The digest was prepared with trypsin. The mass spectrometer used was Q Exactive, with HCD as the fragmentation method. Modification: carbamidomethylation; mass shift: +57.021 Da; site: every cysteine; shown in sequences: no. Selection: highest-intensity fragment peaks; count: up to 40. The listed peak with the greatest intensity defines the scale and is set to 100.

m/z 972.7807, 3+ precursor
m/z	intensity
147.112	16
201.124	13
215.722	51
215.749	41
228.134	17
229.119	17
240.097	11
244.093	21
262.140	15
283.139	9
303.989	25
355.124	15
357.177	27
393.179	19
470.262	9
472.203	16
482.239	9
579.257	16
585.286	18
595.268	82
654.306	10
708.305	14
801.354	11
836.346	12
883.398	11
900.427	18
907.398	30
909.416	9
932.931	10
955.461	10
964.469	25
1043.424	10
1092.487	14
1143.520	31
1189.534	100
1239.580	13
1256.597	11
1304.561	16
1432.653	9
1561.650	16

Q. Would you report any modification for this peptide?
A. The answer is no.

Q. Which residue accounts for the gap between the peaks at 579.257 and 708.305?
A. The gap comes to 129.048. The residue that fits is glutamate (E), residue mass 129.043.

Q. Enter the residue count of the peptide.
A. The peptide is 25 residues long.

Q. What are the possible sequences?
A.
1. LNELDSEVQDIVEQDPGQAQEWMDK 99%

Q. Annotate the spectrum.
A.
- y1, 147.112
- int. LD-CO, 201.124
- b2, 228.134
- int. LD, 229.119
- int. NE, 244.093
- y2, 262.140
- int. PGQ, 283.139
- b3, 357.177
- y3, 393.179
- b4, 470.262
- int. NELD, 472.203
- int. PGQAQ, 482.239
- y4, 579.257
- b5, 585.286
- y10++, 595.268
- b6-H2O, 654.306
- y5, 708.305
- b7, 801.354
- y6, 836.346
- b8-NH3, 883.398
- b8, 900.427
- y7, 907.398
- y9, 1092.487
- b10, 1143.520
- y10, 1189.534
- b11-NH3, 1239.580
- b11, 1256.597
- y11, 1304.561
- y13, 1561.650